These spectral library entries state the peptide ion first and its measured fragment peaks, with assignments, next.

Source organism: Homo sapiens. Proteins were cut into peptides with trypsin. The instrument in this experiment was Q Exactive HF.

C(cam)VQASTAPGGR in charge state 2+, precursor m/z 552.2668
#1 844.420(472) y9
#2 827.381(73)
#3 716.367(403) y8
#4 645.327(316) y7
#5 558.298(196) y6
#6 505.343(58)
#7 457.249(105) y5
#8 413.352(67)
#9 388.163(68) b3
#10 386.213(222) y4
#11 369.188(81) y4-NH3
#12 306.023(144)
#13 277.864(55)
#14 266.495(57)
#15 260.105(217) b2
#16 236.264(59)
#17 232.111(999) a2
#18 215.085(60)
#19 208.545(60)
#20 208.524(74)
#21 175.118(55) y1
#22 169.097(68) internal-AP
#23 156.145(53)
#24 135.454(44)
#25 133.043(95) a1
#26 103.076(71)
Confidence: confident

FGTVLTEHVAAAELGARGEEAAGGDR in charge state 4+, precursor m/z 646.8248
#1 1090.521(42) y22 2+
#2 1033.989(153) y21 2+
#3 983.465(59) y20 2+
#4 919.943(107)
#5 918.951(214) y19 2+
#6 850.422(395) y18 2+
#7 813.405(129)
#8 807.405(34)
#9 800.886(733) y17 2+
#10 794.067(41) y24 3+
#11 765.366(192) y16 2+
#12 761.047(37)
#13 729.844(124) y15 2+
#14 727.360(117) y22 3+
#15 722.024(35)
#16 694.329(122) y14 2+
#17 689.666(44) y21 3+
#18 629.809(165) y13 2+
#19 612.968(158) y19 3+
#20 580.308(34)
#21 573.268(161) y12 2+
#22 546.267(30) y6
#23 434.226(38) b8-H2O 2+
#24 404.190(36) y4
#25 368.156(39) internal-TEH
#26 359.207(83)
#27 306.144(112) b3
#28 288.134(56) b3-H2O
#29 260.139(34)
#30 240.134(99)
#31 219.507(22)
#32 205.098(180) b2
#33 177.103(50) a2
#34 175.119(167) y1
#35 173.129(102)
#36 172.464(28)
#37 155.119(38)
#38 129.102(39)
#39 120.081(999) imm F
#40 110.072(150) imm H
Confidence: confident

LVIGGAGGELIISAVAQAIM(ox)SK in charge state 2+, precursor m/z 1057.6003
#1 1603.867(147) y16
#2 1546.810(150)
#3 1361.772(142)
#4 1247.690(425) y12
#5 1135.611(412)
#6 1134.627(967) y11
#7 1070.613(554) y11-CH4SO
#8 1022.531(349)
#9 1021.541(799) y10
#10 980.570(198) b11
#11 957.535(399) y10-CH4SO
#12 948.451(165)
#13 934.495(190) y9
#14 867.496(328) b10
#15 863.463(404) y8
#16 768.418(144)
#17 764.400(692) y7
#18 754.411(407) b9
#19 700.402(140) y7-CH4SO
#20 693.359(366) y6
#21 662.312(202)
#22 655.337(492)
#23 637.333(145)
#24 627.347(144)
#25 565.302(470) y5
#26 542.261(599)
#27 528.276(148)
#28 524.247(151)
#29 494.263(204) y4
#30 398.241(340)
#31 381.179(484) y3
#32 360.157(490)
#33 305.976(297)
#34 304.129(512)
#35 299.171(352) internal-VAQ
#36 276.134(426)
#37 247.073(184)
#38 213.160(999) b2
#39 185.166(627) a2
#40 136.076(396)
Confidence: confident

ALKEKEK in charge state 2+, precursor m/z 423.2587
#1 774.468(36) y6
#2 717.410(85)
#3 681.392(29) b6-H2O
#4 676.322(25)
#5 661.388(553) y5
#6 644.367(34) y5-NH3
#7 643.376(116) y5-H2O
#8 605.299(109)
#9 548.233(85)
#10 533.293(277) y4
#11 515.285(176) y4-H2O
#12 497.274(79)
#13 442.266(91) b4
#14 434.225(25)
#15 433.205(39)
#16 414.253(33) precursor-H2O 2+
#17 405.746(33)
#18 404.250(117) y3
#19 387.738(145) y6 2+
#20 387.187(87) internal-EKE
#21 386.240(96) y3-H2O
#22 378.733(33) y6-H2O 2+
#23 367.621(25)
#24 331.197(131) y5 2+
#25 322.685(41) y5-NH3 2+
#26 322.193(40) y5-H2O 2+
#27 313.678(38)
#28 304.162(33)
#29 276.155(44) y2
#30 258.144(148) y2-H2O
#31 240.134(155)
#32 209.453(30)
#33 209.103(28)
#34 185.129(117) b2
#35 175.119(102)
#36 157.134(755) a2
#37 147.113(176) y1
#38 130.087(139) y1-NH3
#39 129.102(999) y1-H2O
#40 110.072(129)
Confidence: confident